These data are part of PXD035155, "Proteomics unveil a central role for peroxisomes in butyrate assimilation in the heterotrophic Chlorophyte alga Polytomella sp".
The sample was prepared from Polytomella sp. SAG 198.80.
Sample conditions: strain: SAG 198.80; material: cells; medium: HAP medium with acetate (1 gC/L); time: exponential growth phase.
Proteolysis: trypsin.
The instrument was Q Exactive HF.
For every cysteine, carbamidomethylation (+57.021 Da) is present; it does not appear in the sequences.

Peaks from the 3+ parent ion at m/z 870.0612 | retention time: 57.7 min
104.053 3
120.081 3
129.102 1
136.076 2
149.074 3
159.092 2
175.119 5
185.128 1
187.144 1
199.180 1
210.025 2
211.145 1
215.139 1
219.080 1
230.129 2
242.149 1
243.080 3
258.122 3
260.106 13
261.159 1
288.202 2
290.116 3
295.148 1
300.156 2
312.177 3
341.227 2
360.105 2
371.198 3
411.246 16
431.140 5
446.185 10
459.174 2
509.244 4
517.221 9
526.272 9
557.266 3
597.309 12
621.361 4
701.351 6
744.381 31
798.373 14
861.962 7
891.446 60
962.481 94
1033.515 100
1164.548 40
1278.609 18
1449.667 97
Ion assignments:
- 104.053: imm. M
- 120.081: imm. F
- 159.092: imm. W
- 175.119: y1+
- 185.128: AL internal
- 230.129: WA-CO internal
- 243.080: b2-NH3+
- 258.122: WA internal
- 260.106: b2+
- 295.148: y2-NH3+
- 300.156: LAD internal
- 312.177: y2+
- 360.105: DDE internal
- 411.246: y3+
- 431.140: ADDE internal
- 446.185: b3+
- 459.174: DDEV internal
- 509.244: y4-NH3+
- 517.221: b4+
- 526.272: y4+
- 597.309: y5+
- 744.381: y6+
- 891.446: y7+
- 962.481: y8+
- 1033.515: y9+
- 1164.548: y10+
- 1278.609: y11+
- 1449.667: y13+
Peptide matches: {"MQWALADDEVGNNMAAFFADVHR": "almost certain"}
Modifications: none | Formula: C114H166N32O35S2 | Matched intensity: 90% | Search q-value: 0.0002 | Protein match: Glycosyl hydrolase family 13 catalytic domain-containing protein (PPAR00522_LOCUS14248, A0A7S0YJE6) | Protein positions: 649-671 | Neutral mass: 2607.162 Da | Order not fixed by the main ion series: M1-Q2, L5-V10, G11-N12